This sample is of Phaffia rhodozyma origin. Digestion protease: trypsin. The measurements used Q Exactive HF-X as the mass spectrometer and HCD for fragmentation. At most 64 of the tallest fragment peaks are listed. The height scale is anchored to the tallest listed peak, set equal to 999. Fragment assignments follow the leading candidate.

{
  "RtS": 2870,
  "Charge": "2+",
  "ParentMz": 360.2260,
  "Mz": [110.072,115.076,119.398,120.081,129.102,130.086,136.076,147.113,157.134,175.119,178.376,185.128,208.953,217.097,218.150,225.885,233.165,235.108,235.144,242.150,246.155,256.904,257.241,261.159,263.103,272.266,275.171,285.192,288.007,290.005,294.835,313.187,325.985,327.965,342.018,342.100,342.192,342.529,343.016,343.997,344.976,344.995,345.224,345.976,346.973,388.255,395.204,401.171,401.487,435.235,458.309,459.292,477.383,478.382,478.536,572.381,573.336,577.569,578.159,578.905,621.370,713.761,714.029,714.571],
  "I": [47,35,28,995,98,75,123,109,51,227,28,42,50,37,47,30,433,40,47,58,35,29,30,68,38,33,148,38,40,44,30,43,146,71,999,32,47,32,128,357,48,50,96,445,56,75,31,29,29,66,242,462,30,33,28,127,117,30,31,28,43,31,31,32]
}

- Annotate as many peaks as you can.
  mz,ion
147.113,y1
218.150,y2
275.171,y3
388.255,y4
459.292,y5
572.381,y6
261.159,b2
573.336,b6
129.102,y1-H2O
130.086,y1-NH3
233.165,a2
242.150,ALG internal
313.187,ALGA internal
120.081,immonium F

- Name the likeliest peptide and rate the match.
  FLALGAK
Conf.: almost certain

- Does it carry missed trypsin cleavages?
  None present.

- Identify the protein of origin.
  Atp-dependent metallopeptidase hfl (A0A0F7STH1), residues 359 to 365.

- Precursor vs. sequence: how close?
  Theoretical m/z = 360.2262, thus error = -0.4 ppm.